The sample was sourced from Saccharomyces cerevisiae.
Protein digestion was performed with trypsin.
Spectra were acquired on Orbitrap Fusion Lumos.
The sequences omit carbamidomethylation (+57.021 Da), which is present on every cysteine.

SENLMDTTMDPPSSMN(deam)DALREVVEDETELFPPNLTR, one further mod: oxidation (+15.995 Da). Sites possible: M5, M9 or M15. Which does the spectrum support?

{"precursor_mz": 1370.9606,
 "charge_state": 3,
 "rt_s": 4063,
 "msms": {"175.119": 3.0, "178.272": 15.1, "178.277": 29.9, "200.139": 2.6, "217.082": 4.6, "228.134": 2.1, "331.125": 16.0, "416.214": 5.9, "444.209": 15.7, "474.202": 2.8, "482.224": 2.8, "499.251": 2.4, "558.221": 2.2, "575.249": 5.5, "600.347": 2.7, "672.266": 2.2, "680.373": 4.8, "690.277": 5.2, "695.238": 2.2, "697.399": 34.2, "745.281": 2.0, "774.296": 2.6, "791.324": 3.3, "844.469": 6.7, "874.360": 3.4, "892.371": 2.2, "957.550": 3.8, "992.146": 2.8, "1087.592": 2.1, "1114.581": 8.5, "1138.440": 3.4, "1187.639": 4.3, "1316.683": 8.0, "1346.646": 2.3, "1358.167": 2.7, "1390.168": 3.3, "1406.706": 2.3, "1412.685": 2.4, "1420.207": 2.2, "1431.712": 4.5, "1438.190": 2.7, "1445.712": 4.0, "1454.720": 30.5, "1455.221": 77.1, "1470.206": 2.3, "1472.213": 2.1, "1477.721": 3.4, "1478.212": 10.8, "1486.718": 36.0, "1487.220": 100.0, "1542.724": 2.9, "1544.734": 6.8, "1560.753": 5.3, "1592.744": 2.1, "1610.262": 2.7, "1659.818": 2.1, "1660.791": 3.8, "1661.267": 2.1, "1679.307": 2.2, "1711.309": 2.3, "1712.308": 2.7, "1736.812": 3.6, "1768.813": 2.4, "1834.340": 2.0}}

The observation of b10 at 1138.440, y26++ at 1487.220 and y27++ at 1544.734 is consistent with M15 and inconsistent with M9. The assignment to M15 agrees with b5 at 575.249, y26++ at 1487.220 and y27++ at 1544.734, while the assignment to M5 does not. The peptide is SENLMDTTMDPPSSM(ox)N(deam)DALREVVEDETELFPPNLTR, with the modification on M15.

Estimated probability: 85%
Peaks accounted for:
  175.12 y1
  200.14 internal NL-CO
  217.08 b2
  228.13 internal NL
  331.13 b3
  416.21 a4
  444.21 b4
  474.20 internal NLMD
  558.22 b5-NH3
  575.25 b5
  600.35 y5
  672.27 b6-H2O
  680.37 y6-NH3
  690.28 b6
  697.40 y6
  774.30 b7-NH3
  791.32 b7
  844.47 y7
  874.36 b8-H2O
  892.37 b8
  957.55 y8
  1114.58 y19++
  1138.44 b10
  1187.64 y10
  1316.68 y11
  1346.65 y23++
  1358.17 y24-CH4SO++
  1390.17 y24++
  1431.71 y12
  1455.22 y26-CH4SO++
  1478.21 y26-H2O++
  1487.22 y26++
  1544.73 y27++
  1560.75 y13
  1659.82 y14
  1736.81 y31-CH4SO++
  1768.81 y31++
  1834.34 y32++